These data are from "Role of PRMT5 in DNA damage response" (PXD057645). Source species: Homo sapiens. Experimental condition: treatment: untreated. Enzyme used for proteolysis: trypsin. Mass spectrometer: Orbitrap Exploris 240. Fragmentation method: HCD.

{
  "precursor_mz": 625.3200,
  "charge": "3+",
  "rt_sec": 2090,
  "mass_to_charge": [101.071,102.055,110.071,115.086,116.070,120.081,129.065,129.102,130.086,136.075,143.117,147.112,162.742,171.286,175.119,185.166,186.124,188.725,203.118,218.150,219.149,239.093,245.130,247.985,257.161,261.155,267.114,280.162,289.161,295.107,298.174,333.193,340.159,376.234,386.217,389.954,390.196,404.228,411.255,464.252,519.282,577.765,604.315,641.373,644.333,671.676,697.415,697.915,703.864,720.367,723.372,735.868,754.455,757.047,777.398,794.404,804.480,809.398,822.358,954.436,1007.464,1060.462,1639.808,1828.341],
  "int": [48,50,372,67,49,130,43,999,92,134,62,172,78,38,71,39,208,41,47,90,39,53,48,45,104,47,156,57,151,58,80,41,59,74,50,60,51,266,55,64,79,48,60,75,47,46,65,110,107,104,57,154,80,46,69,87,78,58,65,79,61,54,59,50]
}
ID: AGKFPSLLTHNEN(+0.98)M(+15.99)VAK
Estimated confidence: tentative
Other possibilities: AGKFPSLLTHN(+0.98)ENM(+15.99)VAK, speculative
The peaks do not settle the modification site.
Source protein: Large ribosomal subunit protein uL1 (RPL10A, P62906)
Species: Homo sapiens
Precursor neutral mass: 1872.938 Da
Annotated peaks under the best match:
m/z 147.112: y1
m/z 218.150: y2
m/z 464.252: y4
m/z 822.358: y7
m/z 1060.462: y9
m/z 735.868: y13(2+)
m/z 809.398: y14(2+)
m/z 129.065: b2
m/z 257.161: b3
m/z 404.228: b4
m/z 129.102: y1-H2O
m/z 130.086: y1-NH3
m/z 703.864: y13-CH4SO(2+)
m/z 777.398: y14-CH4SO(2+)
m/z 120.081: b3-H2O(2+)
m/z 386.217: b4-H2O
m/z 101.071: a2
m/z 376.234: a4
m/z 280.162: int. PSL-H2O
m/z 298.174: int. PSL
m/z 333.193: int. GKF
m/z 102.055: immonium E
m/z 110.071: immonium H